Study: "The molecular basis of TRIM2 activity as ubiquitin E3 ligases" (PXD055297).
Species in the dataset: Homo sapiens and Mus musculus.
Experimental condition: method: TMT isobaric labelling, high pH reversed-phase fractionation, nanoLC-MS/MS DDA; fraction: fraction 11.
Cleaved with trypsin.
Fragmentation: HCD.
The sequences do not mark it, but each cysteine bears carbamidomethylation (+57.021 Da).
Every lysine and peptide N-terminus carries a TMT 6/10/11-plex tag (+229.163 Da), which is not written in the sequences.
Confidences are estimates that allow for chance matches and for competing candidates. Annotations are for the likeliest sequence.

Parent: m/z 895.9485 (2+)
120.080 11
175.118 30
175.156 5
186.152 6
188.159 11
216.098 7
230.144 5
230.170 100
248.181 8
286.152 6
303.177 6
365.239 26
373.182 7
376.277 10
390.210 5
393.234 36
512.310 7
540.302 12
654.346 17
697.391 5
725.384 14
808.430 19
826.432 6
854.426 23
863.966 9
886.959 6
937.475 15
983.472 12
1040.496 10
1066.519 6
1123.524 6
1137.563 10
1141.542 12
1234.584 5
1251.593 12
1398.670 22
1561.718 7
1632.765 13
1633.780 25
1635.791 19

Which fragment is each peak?
- y1 +R, 175.118
- y2 +Q, 303.177
- y3 +S, 390.210
- y7, 808.430
- y8 +E, 937.475
- y9 +E, 1066.519
- y10 +A, 1137.563
- y11 +N, 1251.593
- y12 +F, 1398.670
- b1 +Y, 393.234
- b2 +F, 540.302
- b3 +N, 654.346
- b4 +A, 725.384
- b5 +E, 854.426
- b6 +E, 983.472
- b7 +G, 1040.496
- b8 +T, 1141.542
- y2-NH3, 286.152
- y3-NH3, 373.182
- y11-NH3, 1234.584
- b8-H2O, 1123.524
- a1, 365.239
- a2, 512.310
- a4, 697.391
- a5, 826.432
- precursor-H2O²⁺, 886.959
- internal SQ, 216.098
- imm. F, 120.080
- cleaved tag, 230.170

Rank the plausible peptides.
1) YFNAEEGTFLSQR 99%

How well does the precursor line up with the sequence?
Error in ppm: -0.8 (calculated m/z 895.9492).

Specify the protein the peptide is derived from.
WD repeat-containing protein 74 (Wdr74, Q8VCG3, Mus musculus), residues 69 to 81.

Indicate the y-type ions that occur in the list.
y1, y2, y3, y7, y8, y9, y10, y11 and y12.

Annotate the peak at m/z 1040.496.
Peak at m/z 1040.496, assigned b7: the first 7 residues (YFNAEEG), charge 1+.